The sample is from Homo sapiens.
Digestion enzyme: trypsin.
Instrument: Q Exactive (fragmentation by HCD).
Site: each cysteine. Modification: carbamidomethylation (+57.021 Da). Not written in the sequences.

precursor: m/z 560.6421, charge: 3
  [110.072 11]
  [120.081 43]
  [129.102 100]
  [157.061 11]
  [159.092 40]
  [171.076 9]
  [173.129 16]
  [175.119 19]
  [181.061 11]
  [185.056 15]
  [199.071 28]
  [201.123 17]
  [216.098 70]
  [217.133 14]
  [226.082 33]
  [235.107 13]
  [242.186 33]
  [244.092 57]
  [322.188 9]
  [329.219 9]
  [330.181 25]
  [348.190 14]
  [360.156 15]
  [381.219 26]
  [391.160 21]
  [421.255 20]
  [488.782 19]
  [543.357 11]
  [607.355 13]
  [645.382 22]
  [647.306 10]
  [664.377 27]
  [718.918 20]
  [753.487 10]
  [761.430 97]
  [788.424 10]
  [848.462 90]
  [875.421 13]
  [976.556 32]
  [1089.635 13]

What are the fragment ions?
175.119	y1
322.188	y2
421.255	y3
607.355	y5
664.377	y6
761.430	y7
381.219	y7 2+
848.462	y8
976.556	y9
488.782	y9 2+
1089.635	y10
645.382	y12 2+
718.918	y13 2+
244.092	b2
391.160	b3
226.082	b2-H2O
216.098	a2
173.129	SI-CO internal
201.123	SI internal
235.107	FS internal
242.186	LK internal
329.219	LKS internal
330.181	FSI-H2O internal
348.190	FSI internal
120.081	imm(F)

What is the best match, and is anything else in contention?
{"NEFSILKSPGSVVFR": "99%"}

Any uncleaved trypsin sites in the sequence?
n = 1; after K7.